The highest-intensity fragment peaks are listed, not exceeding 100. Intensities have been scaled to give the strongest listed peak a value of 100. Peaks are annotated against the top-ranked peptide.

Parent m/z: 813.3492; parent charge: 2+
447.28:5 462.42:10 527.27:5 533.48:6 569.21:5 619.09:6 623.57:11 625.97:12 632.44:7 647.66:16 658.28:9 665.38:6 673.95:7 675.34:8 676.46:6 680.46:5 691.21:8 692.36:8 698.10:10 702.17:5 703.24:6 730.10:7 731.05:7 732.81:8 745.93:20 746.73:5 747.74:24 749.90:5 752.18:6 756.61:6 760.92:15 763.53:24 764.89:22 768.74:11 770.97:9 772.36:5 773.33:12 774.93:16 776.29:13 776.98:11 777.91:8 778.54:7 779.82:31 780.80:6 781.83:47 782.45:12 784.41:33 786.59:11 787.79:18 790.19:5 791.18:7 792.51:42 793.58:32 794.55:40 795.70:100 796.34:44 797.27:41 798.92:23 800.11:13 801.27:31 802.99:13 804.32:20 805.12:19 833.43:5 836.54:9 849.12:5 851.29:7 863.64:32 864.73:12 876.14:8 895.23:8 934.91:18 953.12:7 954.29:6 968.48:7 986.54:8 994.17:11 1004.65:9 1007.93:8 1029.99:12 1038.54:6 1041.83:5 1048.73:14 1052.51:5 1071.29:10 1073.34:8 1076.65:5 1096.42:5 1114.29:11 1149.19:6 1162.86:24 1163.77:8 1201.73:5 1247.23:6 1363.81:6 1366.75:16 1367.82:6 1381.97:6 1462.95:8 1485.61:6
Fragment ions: y4 = 462.42, y5 = 533.48, y6 = 647.66, y8 = 863.64, y10 = 1048.73, y11 = 1162.86, y13 2+ = 691.21, b7 = 763.53, b13 = 1366.75, y13-NH3 = 1363.81, b10-NH3 = 1076.65, y8 isotope = 864.73, y11 isotope = 1163.77, b13 isotope = 1367.82
Match: MNAM[Oxidation]NNASENASDLK (prob. 90%) / M[Oxidation]NAMNNASENASDLK (prob. 5%)
Modified residues: oxidation on M4; Chemical formula: C62H104N20O27S2; Error: +1.1 ppm; Matched intensity: 14%; Cleavages seen: 8 of 14; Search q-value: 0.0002; Precursor neutral mass: 1624.684 Da

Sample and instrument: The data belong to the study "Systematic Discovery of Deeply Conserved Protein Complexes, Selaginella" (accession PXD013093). This sample is of Selaginella moellendorffii origin. For digestion, trypsin was used. Data acquired on Orbitrap Fusion Lumos. Fragment masses are of low resolution, good to about 0.5 m/z.